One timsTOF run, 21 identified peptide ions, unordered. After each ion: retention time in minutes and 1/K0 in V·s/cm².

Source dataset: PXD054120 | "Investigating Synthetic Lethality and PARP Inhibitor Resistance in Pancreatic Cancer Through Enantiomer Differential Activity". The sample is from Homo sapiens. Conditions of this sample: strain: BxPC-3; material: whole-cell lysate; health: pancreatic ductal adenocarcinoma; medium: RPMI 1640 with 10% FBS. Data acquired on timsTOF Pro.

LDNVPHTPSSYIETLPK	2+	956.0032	34.0	1.186
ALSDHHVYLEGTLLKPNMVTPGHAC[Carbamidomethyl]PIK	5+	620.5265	33.3	0.926
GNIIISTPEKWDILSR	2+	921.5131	42.8	1.185
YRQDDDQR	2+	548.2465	7.1	0.835
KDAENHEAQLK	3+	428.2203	9.8	0.774
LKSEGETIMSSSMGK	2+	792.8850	22.4	1.036
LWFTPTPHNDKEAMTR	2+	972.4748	28.2	1.161
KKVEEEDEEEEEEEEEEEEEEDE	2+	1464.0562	23.2	1.241
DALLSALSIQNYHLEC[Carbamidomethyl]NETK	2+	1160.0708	44.3	1.336
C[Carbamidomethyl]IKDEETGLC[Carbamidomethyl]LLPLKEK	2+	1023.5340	34.1	1.198
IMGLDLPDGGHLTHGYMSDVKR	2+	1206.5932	35.6	1.246
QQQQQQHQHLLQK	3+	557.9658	7.7	0.831
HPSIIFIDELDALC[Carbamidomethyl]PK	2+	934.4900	50.0	1.194
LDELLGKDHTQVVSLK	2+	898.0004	55.9	1.198
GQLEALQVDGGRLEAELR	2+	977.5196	39.5	1.231
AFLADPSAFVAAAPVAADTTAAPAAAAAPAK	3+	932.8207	50.5	1.186
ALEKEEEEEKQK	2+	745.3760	7.6	1.018
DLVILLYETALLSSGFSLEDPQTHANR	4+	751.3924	58.9	0.973
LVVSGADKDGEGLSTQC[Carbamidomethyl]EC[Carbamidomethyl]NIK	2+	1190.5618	25.8	1.232
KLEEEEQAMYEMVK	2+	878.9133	33.3	1.090
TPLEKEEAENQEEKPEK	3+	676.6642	14.7	0.909